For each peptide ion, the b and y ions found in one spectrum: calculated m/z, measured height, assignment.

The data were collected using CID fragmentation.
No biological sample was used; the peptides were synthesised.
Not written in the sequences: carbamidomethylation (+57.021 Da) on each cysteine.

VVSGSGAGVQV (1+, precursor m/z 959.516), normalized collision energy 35
343.198	1	b4+
473.272	3	y5+
530.293	16	y6+
558.288	14	b7+
615.310	18	b8+
617.325	8	y7+
674.347	14	y8+
714.378	99	b9+
761.379	42	y9+
842.437	100	b10+
860.447	9	y10+

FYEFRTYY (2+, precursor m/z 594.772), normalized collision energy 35
182.081	11	y1+
311.139	38	b2+
345.145	6	y2+
422.703	1	b6++
440.182	16	b3+
446.192	5	y3+
504.235	41	b7++
521.237	3	y7++
587.250	2	b4+
602.293	9	y4+
743.351	10	b5+
749.362	38	y5+
844.399	10	b6+
878.404	100	y6+
1007.462	48	b7+
1041.468	4	y7+

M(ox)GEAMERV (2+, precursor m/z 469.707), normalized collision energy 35
205.064	29	b2+
267.639	2	y4++
274.187	16	y2+
334.107	52	b3+
396.189	2	y7++
403.230	37	y3+
405.144	18	b4+
411.168	44	b7++
534.270	42	y4+
536.184	8	b5+
605.308	100	y5+
665.227	4	b6+
734.350	16	y6+
791.372	9	y7+
821.328	2	b7+

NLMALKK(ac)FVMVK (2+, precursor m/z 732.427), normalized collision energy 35
228.134	10	b2+
246.181	12	y2+
336.199	1	b6++
359.175	26	b3+
377.222	17	y3+
397.236	6	y6++
421.252	6	b7++
430.212	21	b4+
461.283	5	y7++
476.290	14	y4+
494.786	7	b8++
517.825	21	y8++
543.296	31	b5+
544.320	55	b9++
553.344	9	y9++
609.841	23	b10++
618.864	100	y10++
623.359	28	y5+
659.375	21	b11++
671.391	20	b6+
675.406	16	y11++
793.464	60	y6+
841.496	21	b7+
921.559	60	y7+
988.565	25	b8+
1034.643	46	y8+
1087.633	35	b9+
1105.680	68	y9+
1218.674	33	b10+
1236.721	28	y10+
1317.742	57	b11+

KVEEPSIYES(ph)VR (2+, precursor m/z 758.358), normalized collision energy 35
228.171	3	b2+
274.187	27	y2+
357.213	12	b3+
441.186	10	y3+
467.208	8	y7++
473.748	6	b8++
486.256	58	b4+
538.269	2	b9++
570.228	59	y4+
580.255	6	y9++
583.309	8	b5+
670.341	2	b6+
694.311	17	y11++
733.292	48	y5+
783.425	36	b7+
846.376	5	y6+
933.408	27	y7+
946.488	9	b8+
1030.460	100	y8+
1075.531	15	b9+
1159.503	5	y9+
1242.529	5	b10+
1288.546	9	y10+
1341.597	8	b11+
1387.614	20	y11+

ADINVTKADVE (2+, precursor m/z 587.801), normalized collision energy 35
187.071	2	b2+
247.129	11	y2+
300.155	6	b3+
331.671	2	y6++
362.156	3	y3+
414.198	12	b4+
433.193	8	y4+
464.740	8	b9++
494.769	31	y9++
513.267	58	b5+
514.275	52	b10++
552.283	2	y10++
561.288	15	y5+
614.314	13	b6+
662.336	100	y6+
742.409	10	b7+
761.404	20	y7+
813.446	9	b8+
875.447	31	y8+
928.473	29	b9+
988.531	3	y9+
1027.542	56	b10+

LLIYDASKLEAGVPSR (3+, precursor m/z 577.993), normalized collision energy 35
227.175	23	b2+
229.640	1	y4++
293.669	4	y6++
340.259	11	b3+
358.190	3	y7++
359.204	61	y3+
414.732	3	y8++
452.761	9	b8++
458.272	16	y4+
478.780	7	y9++
503.323	24	b4+
509.303	11	b9++
515.294	60	y5+
522.296	6	y10++
557.814	16	y11++
586.331	38	y6+
609.342	59	b11++
615.328	31	y12++
618.350	5	b5+
637.853	40	b12++
687.387	61	b13++
689.387	7	b6+
696.859	100	y13++
715.373	14	y7+
753.402	90	y14++
776.419	6	b7+
779.430	3	b15++
809.944	6	y15++
828.457	2	y8+
904.514	11	b8+
1017.598	7	b9+
1146.641	6	b10+
1274.699	3	b12+

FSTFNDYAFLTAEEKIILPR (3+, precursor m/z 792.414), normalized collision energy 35
235.108	3	b2+
272.172	3	y2+
385.256	5	y3+
434.784	3	y7++
498.340	8	y4+
499.306	3	y8++
534.824	5	y9++
585.348	12	y10++
597.267	3	b5+
611.424	5	y5+
641.890	12	y11++
712.294	5	b6+
715.424	26	y12++
739.519	3	y6+
750.943	38	y13++
832.475	45	y14++
868.561	3	y7+
875.357	2	b7+
889.988	40	y15++
939.451	3	b16++
947.009	100	y16++
995.993	2	b17++
1020.544	66	y17++
1071.068	92	y18++
1114.583	18	y19++

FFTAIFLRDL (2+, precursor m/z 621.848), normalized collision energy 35
247.129	12	y2+
295.144	17	b2+
388.737	2	y6++
396.192	11	b3+
403.230	34	y3+
467.229	13	b4+
474.779	4	y8++
498.787	6	b8++
516.314	34	y4+
556.300	46	b9++
580.313	34	b5+
663.382	100	y5+
727.381	19	b6+
776.466	37	y6+
840.465	19	b7+
847.504	21	y7+
948.551	53	y8+
996.567	36	b8+
1095.620	1	y9+
1111.594	13	b9+

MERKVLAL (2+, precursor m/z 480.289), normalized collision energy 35
203.139	9	y2+
261.090	7	b2+
316.223	4	y3+
322.681	3	b5++
350.247	18	y6++
379.223	19	b6++
414.742	100	b7++
415.292	36	y4+
417.191	4	b3+
543.386	3	y5+
545.286	4	b4+
644.355	13	b5+
699.488	8	y6+
757.439	26	b6+
828.530	12	y7+

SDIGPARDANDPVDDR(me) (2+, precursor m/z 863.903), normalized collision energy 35
304.162	14	y2+
458.212	2	y8++
470.225	1	b5+
541.262	4	b6+
605.278	2	b12++
615.310	82	y5+
629.295	3	y11++
677.821	3	y12++
697.363	4	b7+
706.332	2	y13++
730.337	2	y6+
762.874	100	y14++
812.390	9	b8+
820.387	6	y15++
883.427	1	b9+
915.417	6	y8+
997.470	3	b10+
1030.444	2	y9+
1112.497	100	b11+
1257.582	1	y11+
1423.645	28	b14+
1538.672	11	b15+

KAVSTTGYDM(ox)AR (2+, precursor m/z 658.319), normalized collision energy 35
299.208	14	b3+
386.240	10	b4+
393.191	33	y3+
487.287	14	b5+
508.218	14	y4+
509.219	5	y9++
588.335	19	b6+
645.357	5	b7+
671.282	14	y5+
728.303	67	y6+
808.420	10	b8+
829.351	67	y7+
923.447	48	b9+
930.399	48	y8+
1017.431	100	y9+
1116.499	57	y10+
1187.536	48	y11+

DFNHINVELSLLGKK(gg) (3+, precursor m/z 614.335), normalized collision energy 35
261.156	9	y1+
263.103	3	b2+
314.148	1	b5++
336.724	1	y5++
371.169	2	b6++
380.240	4	y6++
389.251	6	y2+
420.704	1	b7++
436.782	4	y7++
446.272	100	y3+
485.225	9	b8++
501.303	4	y8++
514.204	3	b4+
541.767	19	b9++
550.837	3	y9++
559.356	64	y4+
585.283	29	b10++
607.859	3	y10++
627.289	4	b5+
641.825	18	b11++
664.401	2	y11++
672.440	14	y5+
698.367	40	b12++
726.878	6	b13++
732.930	2	y12++
741.331	4	b6+
759.472	13	y6+
789.952	4	y13++
790.925	5	b14++
840.400	6	b7+
872.556	3	y7+
969.442	9	b8+
1082.526	4	b9+
1169.559	2	b10+
1282.643	2	b11+
1395.727	1	b12+